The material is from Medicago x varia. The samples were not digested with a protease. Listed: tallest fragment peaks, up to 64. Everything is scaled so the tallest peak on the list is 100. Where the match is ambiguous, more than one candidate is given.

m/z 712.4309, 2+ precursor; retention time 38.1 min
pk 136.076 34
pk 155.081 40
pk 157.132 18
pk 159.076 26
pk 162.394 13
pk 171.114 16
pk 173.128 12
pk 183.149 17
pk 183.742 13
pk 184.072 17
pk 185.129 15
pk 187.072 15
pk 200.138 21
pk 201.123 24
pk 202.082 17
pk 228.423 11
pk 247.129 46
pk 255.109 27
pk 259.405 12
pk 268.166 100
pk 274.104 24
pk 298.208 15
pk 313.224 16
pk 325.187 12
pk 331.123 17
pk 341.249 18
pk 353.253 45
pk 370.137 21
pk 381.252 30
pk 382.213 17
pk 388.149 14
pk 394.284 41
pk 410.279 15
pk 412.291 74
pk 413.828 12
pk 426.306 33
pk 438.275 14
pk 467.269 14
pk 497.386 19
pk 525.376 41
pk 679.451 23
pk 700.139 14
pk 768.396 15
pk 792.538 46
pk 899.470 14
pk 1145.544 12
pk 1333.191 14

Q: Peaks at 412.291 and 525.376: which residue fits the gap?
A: Observed 113.085, residue mass 113.084, matched to leucine or isoleucine (L/I).

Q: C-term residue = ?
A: Leucine or isoleucine, i.e. L/I.

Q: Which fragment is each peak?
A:
247.129  y(2)+ +DL
185.129  b(2)+ +LA
313.224  b(3)+ +K
412.291  b(4)+ +V
525.376  b(5)+ +L
679.451  b(7)+ +PG
792.538  b(8)+ +L
394.284  b(4)-H2O+
157.132  a(2)+
184.072  int GGS-H2O
202.082  int GGS
268.166  int LPG
274.104  int SAD
331.123  int GSAD
381.252  int LPGL
438.275  int PGLIG

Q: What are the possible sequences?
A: LAKVLPGLIGGSADL
Probability: 99%
Not ruled out: n/a

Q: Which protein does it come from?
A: transketolase (11424678, G7IF28, Medicago truncatula), residues 438 to 452.

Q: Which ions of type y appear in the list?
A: y2.